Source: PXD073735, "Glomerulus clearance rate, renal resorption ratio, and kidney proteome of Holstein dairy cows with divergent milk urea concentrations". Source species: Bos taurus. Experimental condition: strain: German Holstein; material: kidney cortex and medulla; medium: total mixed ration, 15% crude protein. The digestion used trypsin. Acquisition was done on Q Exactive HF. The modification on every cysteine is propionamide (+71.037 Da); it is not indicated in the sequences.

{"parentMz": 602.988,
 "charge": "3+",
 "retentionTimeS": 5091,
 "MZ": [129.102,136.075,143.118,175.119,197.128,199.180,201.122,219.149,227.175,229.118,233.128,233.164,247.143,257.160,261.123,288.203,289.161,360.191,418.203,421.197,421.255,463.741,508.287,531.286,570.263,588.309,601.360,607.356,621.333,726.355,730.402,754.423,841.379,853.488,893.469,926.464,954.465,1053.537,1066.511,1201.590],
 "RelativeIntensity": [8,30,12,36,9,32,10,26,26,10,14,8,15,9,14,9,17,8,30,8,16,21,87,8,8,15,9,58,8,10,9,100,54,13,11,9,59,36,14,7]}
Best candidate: FGVEHGVDIVFVSFVR
Reliability: firm
Modifications: none | Theoretical neutral mass: 1805.9465 Da | Share of listed intensity explained: 63% | Observed mass: 1805.942 Da | Stretches of unproven order: F1-H5, G6-V7, F14-V15
Assigned peaks: 175.119 is y1 | 421.255 is y3 | 508.287 is y4 | 607.356 is y5 | 754.423 is y6 | 853.488 is y7 | 570.263 is b5 | 726.355 is b7 | 841.379 is b8 | 421.197 is b8^2 | 954.465 is b9 | 1053.537 is b10 | 257.160 is y2-17 | 201.122 is int VE-28 | 219.149 is int VF-28 | 229.118 is int VE | 247.143 is int VF
Another precursor seems to contribute: LIFPYVELDLHSYDLGIENR (4+), giving 227.175 is b2 | 289.161 is y2 | 418.203 is y3 | 531.286 is y4 | 588.309 is y5 | 1066.511 is y9